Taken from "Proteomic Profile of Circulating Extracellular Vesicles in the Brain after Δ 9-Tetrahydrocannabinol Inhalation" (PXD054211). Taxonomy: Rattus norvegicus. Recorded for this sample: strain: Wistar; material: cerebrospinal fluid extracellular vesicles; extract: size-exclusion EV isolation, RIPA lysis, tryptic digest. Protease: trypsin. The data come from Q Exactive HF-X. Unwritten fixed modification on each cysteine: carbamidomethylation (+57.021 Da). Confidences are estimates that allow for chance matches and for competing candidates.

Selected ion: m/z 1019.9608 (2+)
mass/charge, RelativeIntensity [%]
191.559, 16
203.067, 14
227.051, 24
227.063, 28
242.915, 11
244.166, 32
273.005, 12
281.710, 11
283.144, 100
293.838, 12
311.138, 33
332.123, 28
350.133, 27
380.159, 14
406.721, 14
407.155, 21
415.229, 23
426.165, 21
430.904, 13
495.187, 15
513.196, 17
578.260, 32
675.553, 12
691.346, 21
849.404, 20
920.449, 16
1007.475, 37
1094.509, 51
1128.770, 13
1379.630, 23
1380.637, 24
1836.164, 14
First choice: YFDSFGDLSSASAIM(+31.99)GNPK [probable, 90%]
Mods: dioxidation on M15; Chemical formula: C89H131N21O32S; Precursor mass error: +4.0 ppm; Intensity explained: 74%; Cleavages seen: 12 of 18; Neutral mass: 2037.907 Da; Residues the ladder does not order: Y1-F2, G6-L8, S12-A13, G16-N17, P18-K19
Assignments:
203.07,int(DS)
244.17,y2
283.14,a2
311.14,b2
332.12,int(FDS-H2O)
350.13,int(FDS)
407.16,int(DSFG)
415.23,y4
426.17,b3
495.19,b4-H2O
513.20,b4
578.26,y5
691.35,y6
849.40,y8
920.45,y9
1007.48,y10
1094.51,y11
1379.63,y14
1380.64,y14 isotope